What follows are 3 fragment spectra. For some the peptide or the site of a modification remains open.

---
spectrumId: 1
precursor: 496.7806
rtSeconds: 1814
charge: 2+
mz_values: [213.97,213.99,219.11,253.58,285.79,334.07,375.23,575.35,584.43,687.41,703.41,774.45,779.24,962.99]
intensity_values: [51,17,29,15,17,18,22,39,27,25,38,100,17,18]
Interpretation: AFAQK(lac)ISR
Certainty: moderate, 75%
Alternative assignments: AFAQKSNVK [very low, 15%]
The evidence is split between these peptides.
Peak assignments, assuming the first: y6 774.45; y4 575.35; y5 703.41; b2 219.11; y3 375.23

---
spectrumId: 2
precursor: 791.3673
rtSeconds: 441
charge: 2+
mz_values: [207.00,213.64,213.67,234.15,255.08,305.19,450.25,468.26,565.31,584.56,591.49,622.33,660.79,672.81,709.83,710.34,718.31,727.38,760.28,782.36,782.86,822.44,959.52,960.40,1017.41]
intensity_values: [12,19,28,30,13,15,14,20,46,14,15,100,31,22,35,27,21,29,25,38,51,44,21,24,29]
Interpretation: YGQNC(cam)HK(lac)GPPHSK
Certainty: moderate, 75%
Peak assignments: y6 622.33; precursor-NH3++ 782.86; y5 565.31; y7 822.44; precursor-H2O++ 782.36; y12++ 709.83; y2 234.15; b8 1017.41; b6 760.28; b7 960.40; y11-NH3++ 672.81; b12++ 718.31; y8 959.52; y4 468.26; y4-H2O 450.25

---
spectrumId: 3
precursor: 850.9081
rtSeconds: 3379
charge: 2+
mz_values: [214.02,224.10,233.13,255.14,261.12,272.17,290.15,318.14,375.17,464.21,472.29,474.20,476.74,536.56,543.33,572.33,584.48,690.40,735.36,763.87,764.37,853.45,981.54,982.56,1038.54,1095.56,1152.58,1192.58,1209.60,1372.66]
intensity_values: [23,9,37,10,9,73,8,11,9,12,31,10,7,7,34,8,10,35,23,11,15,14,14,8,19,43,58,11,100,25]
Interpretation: SSGPYGGGGQYFAK(lac)PR
Certainty: moderate, 75%
Peak assignments: y11 1209.60; y2 272.17; y10 1152.58; y9 1095.56; PY-CO internal 233.13; y5 690.40; y4 543.33; y3 472.29; y12 1372.66; y13++ 735.36; y8 1038.54; y14++ isotope 764.37; y6 853.45; y11-NH3 1192.58; y14++ 763.87; GPY internal 318.14; b5-H2O 474.20; y2-NH3 255.14; PY internal 261.12; GPYG internal 375.17

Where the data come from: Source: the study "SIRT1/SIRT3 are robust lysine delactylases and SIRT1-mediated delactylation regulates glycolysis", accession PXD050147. Biological source: Homo sapiens. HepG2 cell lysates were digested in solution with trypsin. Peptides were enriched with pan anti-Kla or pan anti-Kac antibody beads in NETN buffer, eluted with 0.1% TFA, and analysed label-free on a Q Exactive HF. Enzyme used for proteolysis: trypsin. The instrument in this experiment was Q Exactive HF; ions were fragmented by HCD.